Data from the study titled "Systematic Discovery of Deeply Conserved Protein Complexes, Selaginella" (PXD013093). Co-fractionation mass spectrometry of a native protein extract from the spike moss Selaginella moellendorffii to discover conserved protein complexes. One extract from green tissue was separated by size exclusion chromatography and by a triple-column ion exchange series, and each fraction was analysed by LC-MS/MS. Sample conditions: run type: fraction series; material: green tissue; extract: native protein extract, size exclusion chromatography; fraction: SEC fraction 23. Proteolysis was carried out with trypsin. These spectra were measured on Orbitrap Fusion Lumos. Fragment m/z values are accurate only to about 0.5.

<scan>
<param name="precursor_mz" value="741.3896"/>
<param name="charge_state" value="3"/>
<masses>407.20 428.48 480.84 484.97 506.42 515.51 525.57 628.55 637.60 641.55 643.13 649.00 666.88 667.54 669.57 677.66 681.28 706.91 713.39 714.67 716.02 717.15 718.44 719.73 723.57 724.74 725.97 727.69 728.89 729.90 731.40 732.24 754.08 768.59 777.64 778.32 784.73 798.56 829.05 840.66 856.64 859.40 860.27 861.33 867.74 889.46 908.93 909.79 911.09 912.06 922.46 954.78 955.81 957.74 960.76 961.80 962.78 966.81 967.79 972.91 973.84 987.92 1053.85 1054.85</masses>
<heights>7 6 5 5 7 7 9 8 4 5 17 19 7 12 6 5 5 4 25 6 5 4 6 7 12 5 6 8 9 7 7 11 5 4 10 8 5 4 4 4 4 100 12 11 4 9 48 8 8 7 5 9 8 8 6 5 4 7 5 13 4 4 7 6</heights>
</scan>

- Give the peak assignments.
  628.55: y6, 484.97: y9^2+, 713.39: y13^2+, 777.64: y14^2+, 859.40: y15^2+, 908.93: y16^2+, 972.91: y17^2+, 649.00: y17^3+, 407.20: b3, 911.09: b15^2+, 525.57: y10-H2O^2+

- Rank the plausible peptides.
  DYQVYEPM(ox)LVKPDILLGGR
P(correct): 99%
Other possibilities: none

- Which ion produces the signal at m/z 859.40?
  The ion y15^2+ accounts for m/z 859.40: the last 15 residues (YEPMLVKPDILLGGR), charge 2+.

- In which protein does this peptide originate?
  Uncharacterized protein (SELMODRAFT_403578, D8QRV1), residues 112 to 130.

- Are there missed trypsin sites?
  The peptide contains none.